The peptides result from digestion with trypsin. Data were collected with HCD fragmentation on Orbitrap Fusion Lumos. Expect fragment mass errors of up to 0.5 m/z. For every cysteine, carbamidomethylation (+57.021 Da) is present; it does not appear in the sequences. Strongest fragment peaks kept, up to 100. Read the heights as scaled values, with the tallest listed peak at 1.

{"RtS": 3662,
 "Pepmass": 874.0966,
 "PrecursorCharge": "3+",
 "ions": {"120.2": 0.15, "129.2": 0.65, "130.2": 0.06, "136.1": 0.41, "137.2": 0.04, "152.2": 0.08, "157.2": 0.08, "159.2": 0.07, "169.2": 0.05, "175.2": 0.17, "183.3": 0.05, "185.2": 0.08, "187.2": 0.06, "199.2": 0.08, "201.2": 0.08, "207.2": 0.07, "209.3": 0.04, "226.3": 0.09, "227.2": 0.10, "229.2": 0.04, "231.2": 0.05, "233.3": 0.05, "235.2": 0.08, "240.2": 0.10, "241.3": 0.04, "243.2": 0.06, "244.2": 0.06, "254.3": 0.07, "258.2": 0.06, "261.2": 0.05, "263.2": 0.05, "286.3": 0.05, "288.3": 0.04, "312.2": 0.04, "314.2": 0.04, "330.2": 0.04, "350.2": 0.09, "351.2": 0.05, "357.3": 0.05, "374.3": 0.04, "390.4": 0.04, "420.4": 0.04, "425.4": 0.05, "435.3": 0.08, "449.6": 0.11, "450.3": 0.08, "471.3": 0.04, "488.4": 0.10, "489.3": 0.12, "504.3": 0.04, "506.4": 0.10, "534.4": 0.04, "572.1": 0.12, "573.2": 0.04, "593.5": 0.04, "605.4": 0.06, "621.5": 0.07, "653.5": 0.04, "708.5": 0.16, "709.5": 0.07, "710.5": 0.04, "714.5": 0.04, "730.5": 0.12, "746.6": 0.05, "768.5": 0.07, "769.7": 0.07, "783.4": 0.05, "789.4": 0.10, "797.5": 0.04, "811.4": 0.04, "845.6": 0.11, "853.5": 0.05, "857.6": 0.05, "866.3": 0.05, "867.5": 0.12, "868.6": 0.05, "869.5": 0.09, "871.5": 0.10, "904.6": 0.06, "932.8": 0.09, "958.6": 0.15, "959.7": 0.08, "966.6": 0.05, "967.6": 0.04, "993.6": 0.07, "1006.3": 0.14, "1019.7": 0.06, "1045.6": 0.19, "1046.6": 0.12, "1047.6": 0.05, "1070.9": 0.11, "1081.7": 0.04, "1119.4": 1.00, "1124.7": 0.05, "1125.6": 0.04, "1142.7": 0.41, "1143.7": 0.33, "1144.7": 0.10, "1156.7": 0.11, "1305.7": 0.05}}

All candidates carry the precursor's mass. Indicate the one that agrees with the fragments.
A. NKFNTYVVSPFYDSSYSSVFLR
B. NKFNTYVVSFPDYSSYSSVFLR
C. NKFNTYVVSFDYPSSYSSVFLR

The answer is NKFNTYVVSFDYPSSYSSVFLR, option C.

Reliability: 0.99
Assigned peaks:
- y1, 175.2
- y2, 288.3
- y3, 435.3
- y4, 534.4
- y5, 621.5
- y6, 708.5
- y7, 871.5
- y8, 958.6
- y9, 1045.6
- y10, 1142.7
- y10 2+, 572.1
- y11, 1305.7
- y11 2+, 653.5
- b2, 243.2
- b3, 390.4
- b4, 504.3
- b5, 605.4
- b6, 768.5
- b7, 867.5
- b8, 966.6
- y1-H2O, 157.2
- y10-H2O, 1124.7
- b2-NH3, 226.3
- immonium F, 120.2
- immonium Y, 136.1
- y6 M+1, 709.5
- b7 M+1, 868.6
- y8 M+1, 959.7
- b8 M+1, 967.6
- y9 M+1, 1046.6
- y10 M+1, 1143.7